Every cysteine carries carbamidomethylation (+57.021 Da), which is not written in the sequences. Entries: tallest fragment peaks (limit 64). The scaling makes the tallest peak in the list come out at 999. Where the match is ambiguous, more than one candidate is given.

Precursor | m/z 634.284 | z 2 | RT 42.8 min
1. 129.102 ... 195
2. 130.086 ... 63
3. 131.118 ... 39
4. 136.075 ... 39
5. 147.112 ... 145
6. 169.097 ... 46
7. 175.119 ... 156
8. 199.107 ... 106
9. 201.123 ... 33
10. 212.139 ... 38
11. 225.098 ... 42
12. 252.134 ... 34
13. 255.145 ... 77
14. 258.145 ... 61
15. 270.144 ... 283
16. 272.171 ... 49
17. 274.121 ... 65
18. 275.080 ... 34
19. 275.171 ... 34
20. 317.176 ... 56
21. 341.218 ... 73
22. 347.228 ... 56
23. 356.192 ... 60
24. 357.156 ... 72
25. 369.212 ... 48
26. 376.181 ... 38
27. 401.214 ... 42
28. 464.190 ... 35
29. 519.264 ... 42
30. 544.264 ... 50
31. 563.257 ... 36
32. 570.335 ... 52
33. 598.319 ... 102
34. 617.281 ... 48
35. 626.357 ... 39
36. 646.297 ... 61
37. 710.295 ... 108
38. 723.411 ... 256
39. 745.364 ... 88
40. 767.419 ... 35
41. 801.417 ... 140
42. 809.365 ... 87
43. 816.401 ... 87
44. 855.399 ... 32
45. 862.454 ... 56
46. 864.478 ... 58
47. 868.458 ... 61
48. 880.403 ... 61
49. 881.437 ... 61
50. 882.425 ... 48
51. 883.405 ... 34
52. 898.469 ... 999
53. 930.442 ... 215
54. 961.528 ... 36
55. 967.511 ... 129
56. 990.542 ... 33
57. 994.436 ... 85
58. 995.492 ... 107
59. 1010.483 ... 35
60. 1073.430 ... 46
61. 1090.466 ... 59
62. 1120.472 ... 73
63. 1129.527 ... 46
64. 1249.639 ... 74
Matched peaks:
| m/z | ion |
|---|---|
| 175.119 | y1 |
| 464.190 | y3 |
| 563.257 | y4 |
| 710.295 | y5 |
| 809.365 | y6 |
| 880.403 | y7 |
| 994.436 | y8 |
| 274.121 | b2 |
| 646.297 | y5-64 |
| 745.364 | y6-64 |
| 816.401 | y7-64 |
| 930.442 | y8-64 |
Assignment: ICNAVM(+15.99)VCER
ID confidence: 90%
Modifications: oxidation on M6; Chemical formula: C49H86N16O17S3; Bond coverage: 7 of 9; Source protein: Succinate--CoA ligase [ADP-forming] subunit beta, mitochondrial (g.22201, A0A1B6FSU6); Location: 137-146; Stretches of unproven order: I1-C2, C8-E9

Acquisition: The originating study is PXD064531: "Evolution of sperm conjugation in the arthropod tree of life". Conditions of this sample: organism: Cuerna striata; material: spermatostyles (pooled from several males); extract: SDS-PAGE gel slice, in-gel tryptic digest; fraction: gel slice 2. The protein sample was treated with trypsin for digestion. The peptides were measured on Orbitrap Fusion Lumos.